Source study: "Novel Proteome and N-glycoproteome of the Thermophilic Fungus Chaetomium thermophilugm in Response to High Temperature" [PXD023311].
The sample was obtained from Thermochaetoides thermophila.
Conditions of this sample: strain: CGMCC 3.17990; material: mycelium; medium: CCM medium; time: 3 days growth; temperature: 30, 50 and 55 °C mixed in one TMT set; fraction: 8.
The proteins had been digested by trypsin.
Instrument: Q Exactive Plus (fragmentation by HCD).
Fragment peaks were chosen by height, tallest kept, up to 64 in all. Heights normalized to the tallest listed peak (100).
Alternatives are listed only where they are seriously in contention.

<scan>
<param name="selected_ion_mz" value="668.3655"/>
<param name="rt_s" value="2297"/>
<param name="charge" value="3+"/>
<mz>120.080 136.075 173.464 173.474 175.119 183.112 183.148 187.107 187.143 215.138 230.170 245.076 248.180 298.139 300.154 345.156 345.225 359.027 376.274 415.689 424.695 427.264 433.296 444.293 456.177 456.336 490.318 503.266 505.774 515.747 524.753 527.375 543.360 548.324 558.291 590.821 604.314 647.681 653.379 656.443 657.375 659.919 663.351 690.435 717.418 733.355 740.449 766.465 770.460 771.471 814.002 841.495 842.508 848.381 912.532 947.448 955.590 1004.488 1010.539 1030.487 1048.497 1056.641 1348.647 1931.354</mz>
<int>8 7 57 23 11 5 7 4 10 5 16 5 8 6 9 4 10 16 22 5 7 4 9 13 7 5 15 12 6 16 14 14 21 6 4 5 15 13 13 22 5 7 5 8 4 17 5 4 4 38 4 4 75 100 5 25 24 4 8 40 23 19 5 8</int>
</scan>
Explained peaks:
175.119  y1+
345.225  y3+
444.293  y4+
543.360  y5+
656.443  y6+
771.471  y7+
842.508  y8+
955.590  y9+
1056.641  y10+
503.266  b3+
604.314  b4+
733.355  b5+
848.381  b6+
947.448  b7+
1048.497  b8+
427.264  y4-NH3+
1030.487  b8-H2O+
187.143  internal TI-CO
215.138  internal TI
245.076  internal ED
300.154  internal IAD
230.170  cleaved tag
Call: (+229.16)-SGETEDVTIADIVVGIR
Conf.: near certain
PTMs: a TMT 6/10/11-plex tag on the N-terminus
Formula: C83[13C]4H148N21[15N]O31
Precursor error: -1.9 ppm
Explained intensity: 57%
Cleavages seen: 13 of 16
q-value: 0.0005
Protein match: Enolase (CTHT_0067300, G0SGR6)
Location: 377-393
Species: Chaetomium thermophilum
Measured neutral mass: 2002.075 Da
Order not shown by the fragments: S1-E3, G15-I16